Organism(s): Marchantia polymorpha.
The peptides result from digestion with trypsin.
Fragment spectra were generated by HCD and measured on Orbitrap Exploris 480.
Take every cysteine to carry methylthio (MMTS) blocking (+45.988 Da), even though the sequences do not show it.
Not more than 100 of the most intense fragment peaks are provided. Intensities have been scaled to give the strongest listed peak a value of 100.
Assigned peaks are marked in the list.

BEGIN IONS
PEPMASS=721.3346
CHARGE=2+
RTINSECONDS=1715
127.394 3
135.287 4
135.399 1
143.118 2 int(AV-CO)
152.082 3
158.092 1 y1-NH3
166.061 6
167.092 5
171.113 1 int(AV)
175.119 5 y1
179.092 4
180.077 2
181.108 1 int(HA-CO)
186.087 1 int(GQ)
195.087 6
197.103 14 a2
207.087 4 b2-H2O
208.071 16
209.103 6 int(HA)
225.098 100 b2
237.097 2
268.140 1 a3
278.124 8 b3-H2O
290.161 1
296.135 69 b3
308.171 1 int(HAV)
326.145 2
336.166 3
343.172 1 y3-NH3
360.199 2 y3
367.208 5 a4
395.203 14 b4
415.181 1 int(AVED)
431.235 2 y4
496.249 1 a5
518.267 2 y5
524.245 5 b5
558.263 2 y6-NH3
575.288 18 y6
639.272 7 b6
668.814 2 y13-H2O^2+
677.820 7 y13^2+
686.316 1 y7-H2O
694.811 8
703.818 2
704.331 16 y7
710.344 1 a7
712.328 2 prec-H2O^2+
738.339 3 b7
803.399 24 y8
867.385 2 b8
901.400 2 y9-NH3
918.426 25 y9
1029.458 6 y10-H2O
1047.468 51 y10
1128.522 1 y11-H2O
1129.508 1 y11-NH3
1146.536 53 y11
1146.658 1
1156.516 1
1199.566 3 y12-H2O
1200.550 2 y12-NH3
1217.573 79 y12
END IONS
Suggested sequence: SHAVEDVEGSAGQR (prob. 99%)
Molecular formula: C57H92N20O24
Theoretical neutral mass: 1440.6593 Da
Matched intensity: 89%
Cleavages seen: 12 of 13
Observed mass: 1440.655 Da
Residues the ladder does not order: G12-Q13